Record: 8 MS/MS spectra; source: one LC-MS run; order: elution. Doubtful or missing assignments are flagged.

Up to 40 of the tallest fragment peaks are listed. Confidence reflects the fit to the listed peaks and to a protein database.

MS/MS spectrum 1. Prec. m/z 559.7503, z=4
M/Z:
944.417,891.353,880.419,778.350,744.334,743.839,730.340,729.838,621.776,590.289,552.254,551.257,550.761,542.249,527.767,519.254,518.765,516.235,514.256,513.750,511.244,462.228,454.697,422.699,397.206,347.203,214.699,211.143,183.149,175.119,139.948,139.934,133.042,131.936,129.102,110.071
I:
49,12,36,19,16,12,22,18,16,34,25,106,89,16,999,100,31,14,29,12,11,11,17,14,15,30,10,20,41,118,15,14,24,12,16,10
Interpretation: TC[+57.0215]NHPVPQH[+57.0215]GGPFC[+57.0215]AGDATR
Posterior probability: 0.15
Alternatives: TC[+57.0215]NH[+57.0215]PVPQHGGPFC[+57.0215]AGDATR 0.15; [+57.0215]-TC[+57.0215]NHPVPQHGGPFC[+57.0215]AGDATR 0.10
These differ only in where the modification sits.
What each peak is, assuming the first: {"immonium H": 110.07, "immonium C(cam)": 133.04, "y1": 175.12, "y3": 347.20, "y4": 462.23, "y5": 519.25, "y6": 590.29, "b11^2+": 621.78, "b13^2+": 743.84, "b13^2+ iso1": 744.33}

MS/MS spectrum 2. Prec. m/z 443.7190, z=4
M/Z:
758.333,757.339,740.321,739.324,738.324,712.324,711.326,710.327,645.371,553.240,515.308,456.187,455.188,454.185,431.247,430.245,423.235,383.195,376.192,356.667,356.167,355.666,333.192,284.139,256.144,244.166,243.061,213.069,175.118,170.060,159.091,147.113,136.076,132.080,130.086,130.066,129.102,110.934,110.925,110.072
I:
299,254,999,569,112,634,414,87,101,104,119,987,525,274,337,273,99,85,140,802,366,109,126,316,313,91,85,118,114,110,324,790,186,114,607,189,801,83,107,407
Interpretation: unassigned

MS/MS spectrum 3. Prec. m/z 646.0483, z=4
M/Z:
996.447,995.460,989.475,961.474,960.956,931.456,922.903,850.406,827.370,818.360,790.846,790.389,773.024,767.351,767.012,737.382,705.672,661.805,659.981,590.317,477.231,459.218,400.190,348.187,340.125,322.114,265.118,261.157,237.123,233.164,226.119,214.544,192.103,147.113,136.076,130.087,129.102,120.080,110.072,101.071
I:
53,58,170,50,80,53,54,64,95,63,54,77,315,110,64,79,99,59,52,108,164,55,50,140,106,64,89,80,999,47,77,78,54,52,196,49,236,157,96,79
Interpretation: TYSDHPEK[+57.0215]VNKDDEEFIESNK
Posterior probability: 0.30
Alternatives: TYSDHPEKVNK[+57.0215]DDEEFIESNK 0.30
These differ only in where the modification sits.
What each peak is, assuming the first: {"immonium H": 110.07, "immonium F": 120.08, "y1-H2O": 129.10, "y1-NH3": 130.09, "immonium Y": 136.08, "y1": 147.11, "a2": 237.12, "y2": 261.16, "b2": 265.12, "int(SDH-H2O)": 322.11, "int(SDH)": 340.13, "y3": 348.19, "y4-H2O": 459.22, "y4": 477.23, "y5": 590.32, "y16^3+": 659.98, "y17^3+": 705.67, "y6": 737.38, "y19^3+": 773.02, "y20^3+": 827.37, "b15^2+": 922.90, "y16^2+": 989.48, "y8": 995.46, "b16^2+": 996.45}

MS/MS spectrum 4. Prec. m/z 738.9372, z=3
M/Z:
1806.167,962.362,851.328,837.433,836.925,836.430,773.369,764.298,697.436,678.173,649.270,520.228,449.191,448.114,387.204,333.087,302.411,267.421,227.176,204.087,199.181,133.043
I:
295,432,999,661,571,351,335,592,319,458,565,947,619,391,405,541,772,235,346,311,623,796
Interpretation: LLC[+57.0215]N[+0.9840]GDN[+0.9840]DC[+57.0215]GDQSDEANC[+57.0215]R
Posterior probability: 0.70
What each peak is: {"immonium C(cam)": 133.04, "a2": 199.18, "b2": 227.18, "int(C[+57.0215]N[+0.9840]G)": 333.09, "b3": 387.20, "int(C[+57.0215]N[+0.9840]GD)": 448.11, "y3": 449.19, "y4": 520.23, "y5": 649.27, "y6": 764.30, "y7": 851.33, "y8-NH3": 962.36}

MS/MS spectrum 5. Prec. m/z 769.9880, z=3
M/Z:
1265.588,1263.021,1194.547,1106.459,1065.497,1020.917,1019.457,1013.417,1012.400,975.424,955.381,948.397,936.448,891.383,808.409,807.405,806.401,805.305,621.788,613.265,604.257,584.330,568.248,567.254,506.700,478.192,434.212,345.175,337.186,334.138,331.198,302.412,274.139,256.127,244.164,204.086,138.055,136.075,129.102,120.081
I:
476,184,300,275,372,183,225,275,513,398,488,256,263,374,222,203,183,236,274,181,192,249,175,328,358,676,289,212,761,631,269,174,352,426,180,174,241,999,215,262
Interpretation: K[+57.0215]EDSC[+57.0215]QLGYSAGPC[+57.0215]MGM[+15.9949]TSR
Posterior probability: 0.15
Alternatives: KE[+57.0215]DSC[+57.0215]QLGYSAGPC[+57.0215]MGM[+15.9949]TSR 0.10; KED[+57.0215]SC[+57.0215]QLGYSAGPC[+57.0215]MGM[+15.9949]TSR 0.10
These differ only in where the modification sits.
What each peak is, assuming the first: {"immonium Y": 136.08, "y8^2+": 478.19, "y9^2+": 506.70, "y5": 567.25, "b10-H2O^2+": 604.26, "b10^2+": 613.27, "b6": 805.31, "y8-CH4SO": 891.38, "y9-CH4SO": 948.40, "y8": 955.38, "b8": 975.42, "y9": 1012.40}

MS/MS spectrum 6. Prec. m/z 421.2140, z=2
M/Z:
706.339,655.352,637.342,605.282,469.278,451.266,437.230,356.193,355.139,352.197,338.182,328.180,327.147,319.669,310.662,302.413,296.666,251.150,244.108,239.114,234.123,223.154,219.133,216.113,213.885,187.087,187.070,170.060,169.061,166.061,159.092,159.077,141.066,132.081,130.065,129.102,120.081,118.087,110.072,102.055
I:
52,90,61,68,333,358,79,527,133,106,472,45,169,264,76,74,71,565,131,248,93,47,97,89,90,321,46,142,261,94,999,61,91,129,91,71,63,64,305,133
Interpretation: EGWIHTV
Posterior probability: 0.99
Intensity explained: 75% | Bonds covered: 5 of 6 | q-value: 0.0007
What each peak is: {"a1": 102.06, "immonium H": 110.07, "y1": 118.09, "a2": 159.08, "immonium W": 159.09, "b2-H2O": 169.06, "b2": 187.07, "int(GW-CO)": 216.11, "y2": 219.13, "int(IH-CO)": 223.15, "int(HT)": 239.11, "int(GW)": 244.11, "int(IH)": 251.15, "y5^2+": 328.18, "y3-H2O": 338.18, "int(IHT)": 352.20, "b3-H2O": 355.14, "y3": 356.19, "int(WIH)": 437.23, "y4-H2O": 451.27, "y4": 469.28, "b5-H2O": 605.28, "y5-H2O": 637.34, "y5": 655.35, "b6-H2O": 706.34}

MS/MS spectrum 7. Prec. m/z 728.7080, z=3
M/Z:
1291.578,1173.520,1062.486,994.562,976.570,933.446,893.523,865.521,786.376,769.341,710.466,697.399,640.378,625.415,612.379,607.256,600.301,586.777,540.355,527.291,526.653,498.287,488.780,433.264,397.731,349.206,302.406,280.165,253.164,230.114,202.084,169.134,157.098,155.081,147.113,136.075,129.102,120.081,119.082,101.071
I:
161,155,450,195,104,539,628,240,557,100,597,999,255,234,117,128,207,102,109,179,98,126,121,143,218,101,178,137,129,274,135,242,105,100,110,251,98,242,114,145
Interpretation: LREQLGPVTQEFWD[-18.0106]NLEK
Posterior probability: 0.60
Alternatives: LREQLGPVTQEFWDNLE[-18.0106]K 0.25
These differ only in where the modification sits.
What each peak is, assuming the first: {"immonium Q": 101.07, "immonium F": 120.08, "y1-H2O": 129.10, "y1": 147.11, "int(GP)": 155.08, "int(TQ)": 230.11, "b2-NH3": 253.16, "b6^2+": 349.21, "b7^2+": 397.73, "b9-H2O^2+": 488.78, "b4": 527.29, "y9-H2O^2+": 586.78, "y5": 600.30, "a5": 612.38, "b5": 640.38, "b6": 697.40, "y6-NH3": 769.34, "y6": 786.38, "a8": 865.52, "b8": 893.52, "y7": 933.45, "b9-H2O": 976.57, "b9": 994.56, "y8": 1062.49, "y9-NH3": 1173.52, "y10": 1291.58}

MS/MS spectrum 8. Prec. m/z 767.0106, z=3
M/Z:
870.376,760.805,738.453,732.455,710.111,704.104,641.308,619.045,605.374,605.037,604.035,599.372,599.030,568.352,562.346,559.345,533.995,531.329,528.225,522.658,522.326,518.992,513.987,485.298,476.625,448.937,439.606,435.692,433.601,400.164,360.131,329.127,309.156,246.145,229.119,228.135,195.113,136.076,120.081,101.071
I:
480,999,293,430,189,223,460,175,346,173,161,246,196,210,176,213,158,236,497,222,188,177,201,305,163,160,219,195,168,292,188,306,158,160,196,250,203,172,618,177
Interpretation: [+26.0157]-AAC[+57.0215]AQLNDFLQEYGTQGC[+57.0215]QV
Posterior probability: 0.40
What each peak is: {"immonium Q": 101.07, "immonium F": 120.08, "immonium Y": 136.08, "y2-H2O": 228.14, "y2-NH3": 229.12, "y2": 246.15, "b3": 329.13, "int(C[+57.0215]AQ)": 360.13, "b4": 400.16, "b5": 528.23, "b6": 641.31, "b8": 870.38}

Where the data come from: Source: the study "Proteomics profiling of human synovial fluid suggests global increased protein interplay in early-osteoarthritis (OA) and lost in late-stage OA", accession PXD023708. In terms of species, the sample is from Homo sapiens. The sample: material: synovial fluid; clinical group: knee osteoarthritis. Protease for the digest: trypsin. The peptide ions were fragmented by HCD; the mass spectrometer was Q Exactive HF-X.